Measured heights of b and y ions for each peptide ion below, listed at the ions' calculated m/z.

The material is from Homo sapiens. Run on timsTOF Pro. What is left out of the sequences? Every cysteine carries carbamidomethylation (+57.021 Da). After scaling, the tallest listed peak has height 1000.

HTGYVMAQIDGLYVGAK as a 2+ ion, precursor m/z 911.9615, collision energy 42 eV
pico 239.114 intens. 830 b2+
pico 374.240 intens. 266 y4+
pico 459.199 intens. 309 b4+
pico 537.303 intens. 532 y5+
pico 558.267 intens. 1000 b5+
pico 689.308 intens. 266 b6+
pico 707.409 intens. 638 y7+
pico 760.345 intens. 458 b7+
pico 1134.615 intens. 500 y11+

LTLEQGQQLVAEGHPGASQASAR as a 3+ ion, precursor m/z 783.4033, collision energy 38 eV
pico 215.139 intens. 639 b2+
pico 266.646 intens. 223 y5++
pico 328.223 intens. 369 b3+
pico 333.188 intens. 215 y3+
pico 404.225 intens. 292 y4+
pico 422.717 intens. 539 y9++
pico 457.266 intens. 662 b4+
pico 491.247 intens. 508 y10++
pico 519.757 intens. 315 y11++
pico 532.284 intens. 523 y5+
pico 584.279 intens. 154 y12++
pico 585.324 intens. 415 b5+
pico 619.316 intens. 254 y6+
pico 619.797 intens. 769 y13++
pico 642.346 intens. 185 b6+
pico 669.331 intens. 715 y14++
pico 690.353 intens. 461 y7+
pico 725.873 intens. 516 y15++
pico 747.374 intens. 185 y8+
pico 770.404 intens. 177 b7+
pico 789.903 intens. 369 y16++
pico 844.427 intens. 1000 y9+
pico 853.932 intens. 577 y17++
pico 882.443 intens. 892 y18++
pico 946.472 intens. 346 y19++
pico 981.486 intens. 77 y10+
pico 1010.993 intens. 415 y20++
pico 1038.508 intens. 415 y11+
pico 1067.535 intens. 308 y21++
pico 1167.550 intens. 77 y12+
pico 1238.587 intens. 592 y13+
pico 1337.656 intens. 338 y14+

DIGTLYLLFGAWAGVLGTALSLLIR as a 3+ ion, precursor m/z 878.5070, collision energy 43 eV
pico 229.118 intens. 146 b2+
pico 286.140 intens. 442 b3+
pico 288.203 intens. 204 y2+
pico 387.187 intens. 286 b4+
pico 401.287 intens. 422 y3+
pico 500.271 intens. 272 b5+
pico 514.371 intens. 112 y4+
pico 528.842 intens. 223 y10++
pico 601.403 intens. 762 y5+
pico 642.406 intens. 272 y13++
pico 663.335 intens. 583 b6+
pico 714.487 intens. 529 y6+
pico 776.419 intens. 121 b7+
pico 785.524 intens. 583 y7+
pico 873.009 intens. 209 y17++
pico 886.572 intens. 442 y8+
pico 889.503 intens. 102 b8+
pico 943.594 intens. 971 y9+
pico 1036.571 intens. 228 b9+
pico 1056.678 intens. 1000 y10+
pico 1093.593 intens. 238 b10+
pico 1155.746 intens. 49 y11+
pico 1164.630 intens. 58 b11+
pico 1212.767 intens. 102 y12+
pico 1283.805 intens. 136 y13+
pico 1478.768 intens. 107 b14+

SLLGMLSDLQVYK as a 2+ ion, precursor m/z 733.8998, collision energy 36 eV
pico 310.176 intens. 500 y2+
pico 314.207 intens. 235 b3+
pico 371.229 intens. 686 b4+
pico 409.245 intens. 853 y3+
pico 502.269 intens. 559 b5+
pico 537.303 intens. 520 y4+
pico 615.353 intens. 206 b6+
pico 650.387 intens. 363 y5+
pico 702.385 intens. 480 b7+
pico 765.414 intens. 461 y6+
pico 817.412 intens. 108 b8+
pico 852.446 intens. 1000 y7+
pico 965.530 intens. 931 y8+
pico 1096.571 intens. 225 y9+
pico 1153.592 intens. 686 y10+
pico 1266.676 intens. 647 y11+

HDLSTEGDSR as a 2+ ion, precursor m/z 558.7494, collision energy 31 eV
pico 253.093 intens. 1000 b2+
pico 262.151 intens. 415 y2+
pico 366.177 intens. 361 b3+
pico 434.199 intens. 422 y4+
pico 453.209 intens. 231 b4+
pico 554.257 intens. 252 b5+
pico 563.242 intens. 265 y5+
pico 664.290 intens. 463 y6+
pico 683.299 intens. 490 b6+
pico 751.322 intens. 313 y7+
pico 855.348 intens. 415 b8+
pico 864.406 intens. 204 y8+
pico 979.433 intens. 428 y9+

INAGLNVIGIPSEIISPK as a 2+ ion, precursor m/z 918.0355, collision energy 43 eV
pico 228.134 intens. 443 b2+
pico 244.166 intens. 240 y2+
pico 299.171 intens. 215 b3+
pico 331.198 intens. 127 y3+
pico 356.193 intens. 367 b4+
pico 444.282 intens. 374 y4+
pico 469.277 intens. 158 b5+
pico 583.320 intens. 392 b6+
pico 682.388 intens. 487 b7+
pico 686.408 intens. 146 y6+
pico 773.440 intens. 139 y7+
pico 795.472 intens. 361 b8+
pico 852.494 intens. 177 b9+
pico 870.493 intens. 1000 y8+
pico 965.578 intens. 228 b10+
pico 983.577 intens. 291 y9+
pico 1040.599 intens. 335 y10+
pico 1153.683 intens. 456 y11+
pico 1252.751 intens. 76 y12+
pico 1278.705 intens. 63 b13+
pico 1366.794 intens. 158 y13+

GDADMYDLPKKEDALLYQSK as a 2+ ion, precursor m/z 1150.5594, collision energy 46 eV
pico 362.203 intens. 309 y3+
pico 490.160 intens. 368 b5+
pico 525.267 intens. 603 y4+
pico 638.351 intens. 1000 y5+
pico 768.250 intens. 618 b7+
pico 822.472 intens. 353 y7+
pico 881.335 intens. 559 b8+
pico 1419.784 intens. 397 y12+
pico 1532.868 intens. 397 y13+

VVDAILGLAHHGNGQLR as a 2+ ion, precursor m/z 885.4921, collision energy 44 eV
pico 314.171 intens. 1000 b3+
pico 385.208 intens. 264 b4+
pico 473.283 intens. 225 y4+
pico 498.292 intens. 690 b5+
pico 587.326 intens. 326 y5+
pico 611.376 intens. 310 b6+
pico 644.347 intens. 326 y6+
pico 668.398 intens. 194 b7+
pico 781.406 intens. 364 y7+
pico 781.482 intens. 78 b8+
pico 852.519 intens. 78 b9+
pico 918.465 intens. 93 y8+
pico 989.502 intens. 372 y9+
pico 989.578 intens. 186 b10+
pico 1102.586 intens. 566 y10+
pico 1126.637 intens. 318 b11+
pico 1159.608 intens. 450 y11+
pico 1272.692 intens. 78 y12+